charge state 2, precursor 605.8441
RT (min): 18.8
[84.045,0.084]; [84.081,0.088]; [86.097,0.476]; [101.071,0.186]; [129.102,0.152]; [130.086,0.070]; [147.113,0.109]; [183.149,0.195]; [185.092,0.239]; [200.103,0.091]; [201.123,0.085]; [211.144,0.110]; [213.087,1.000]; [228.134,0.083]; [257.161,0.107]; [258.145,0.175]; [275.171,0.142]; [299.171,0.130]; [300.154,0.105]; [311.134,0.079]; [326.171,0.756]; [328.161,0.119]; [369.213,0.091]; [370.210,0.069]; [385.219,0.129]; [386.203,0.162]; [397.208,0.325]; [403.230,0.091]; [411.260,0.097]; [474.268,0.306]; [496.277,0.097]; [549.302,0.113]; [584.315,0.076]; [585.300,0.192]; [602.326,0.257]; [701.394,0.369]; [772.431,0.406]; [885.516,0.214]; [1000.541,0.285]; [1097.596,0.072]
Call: LPDLAVQAQQK
Estimated probability: 99%
Molecular formula: C53H91N15O17 | Precursor mass error: +1.6 ppm | Backbone bonds with an ion: 10 of 10 | Measured neutral mass: 1209.674 Da
Peak annotations: Q-NH3 immonium (84.045); K-NH3 immonium (84.081); L/I immonium (86.097); Q immonium (101.071); y1-H2O (129.102); y1-NH3 (130.086); y1 (147.113); a2 (183.149); PD-CO internal (185.092); QA internal (200.103); b2 (211.144); PD internal (213.087); VQ internal (228.134); y2-H2O (257.161); y2-NH3 (258.145); y2 (275.171); AVQ internal (299.171); DLA internal (300.154); b3 (326.171); QAQ internal (328.161); AVQA internal (370.210); y3-H2O (385.219); y3-NH3 (386.203); PDLA internal (397.208); y3 (403.230); y4 (474.268); PDLAV internal (496.277); y10²⁺ (549.302); y5-NH3 (585.300); y5 (602.326); y6 (701.394); y7 (772.431); y8 (885.516); y9 (1000.541); y10 (1097.596)

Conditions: Proteolysis was carried out with trypsin. Fragmented using HCD.